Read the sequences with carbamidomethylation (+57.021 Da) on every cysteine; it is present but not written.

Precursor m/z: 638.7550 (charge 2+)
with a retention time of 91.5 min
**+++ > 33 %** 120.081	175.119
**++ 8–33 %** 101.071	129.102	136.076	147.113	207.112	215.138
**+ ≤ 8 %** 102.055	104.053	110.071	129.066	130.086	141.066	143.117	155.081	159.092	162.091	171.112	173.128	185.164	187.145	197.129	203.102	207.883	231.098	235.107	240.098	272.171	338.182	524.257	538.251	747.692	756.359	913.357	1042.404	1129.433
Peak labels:
mz,ion
102.055,imm(E)
120.081,imm(F)
136.076,imm(Y)
159.092,imm(W)
175.119,y1
207.112,a2
235.107,b2
338.182,y2
524.257,y3
913.357,y6
1042.404,y7
1129.433,y8
Rank 1: FSEDNCWYR
Confidence: 99%
Mods: only the fixed ones | Monoisotopic mass: 1275.4979 Da | Error: -1.9 ppm | Neutral mass: 1275.495 Da | Order taken from the database: D4-C6

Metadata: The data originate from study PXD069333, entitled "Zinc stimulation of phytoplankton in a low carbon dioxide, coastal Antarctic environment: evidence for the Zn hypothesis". Experimental condition: organism: marine phytoplankton community (marine metagenome); material: seawater particulate biomass on GFF filter; setting: coastal Antarctic surface ocean, shipboard incubation; treatment: zinc. The digesting enzyme was trypsin. These spectra were measured on Orbitrap Fusion.